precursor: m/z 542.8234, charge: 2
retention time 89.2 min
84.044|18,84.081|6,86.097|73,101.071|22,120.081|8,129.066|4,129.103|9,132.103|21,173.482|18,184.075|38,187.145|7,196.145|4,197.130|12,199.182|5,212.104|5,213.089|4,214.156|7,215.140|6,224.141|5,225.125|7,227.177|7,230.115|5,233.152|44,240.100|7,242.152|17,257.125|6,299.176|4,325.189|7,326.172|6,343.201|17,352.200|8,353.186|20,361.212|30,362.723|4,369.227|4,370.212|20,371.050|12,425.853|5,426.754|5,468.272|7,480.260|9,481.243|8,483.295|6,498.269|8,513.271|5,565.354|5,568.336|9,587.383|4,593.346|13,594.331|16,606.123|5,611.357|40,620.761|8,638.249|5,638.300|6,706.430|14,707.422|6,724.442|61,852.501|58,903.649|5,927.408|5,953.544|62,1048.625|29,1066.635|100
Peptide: QLQQLIQTL
Match confidence: near certain
Mods: none
Elemental formula: C48H85N13O15
Precursor error: +3.2 ppm
Explained intensity: 64%
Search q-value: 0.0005
Protein's organism: Homo sapiens
Precursor neutral mass: 1083.632 Da
Residues whose order the peaks leave open: Q1-L2
Annotated peaks:
84.044,immonium Q-NH3
86.097,immonium L/I
101.071,a1
132.103,y1
199.182,LI-CO internal
212.104,QT-H2O internal
214.156,a2
215.140,y2-H2O
224.141,b2-H2O
225.125,b2-NH3
227.177,LI internal
230.115,QT internal
233.152,y2
242.152,b2
257.125,QQ internal
343.201,y3-H2O
352.200,b3-H2O
353.186,b3-NH3
361.212,y3
370.212,b3
480.260,b4-H2O
481.243,b4-NH3
483.295,LQQL internal
498.269,b4
587.383,y5
593.346,b5-H2O
594.331,b5-NH3
611.357,b5
706.430,b6-H2O
724.442,b6
852.501,b7
953.544,b8

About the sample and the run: Material from Homo sapiens was analysed. Prep note: protease digestion skipped. The mass spectrometer used for acquisition was Orbitrap Fusion.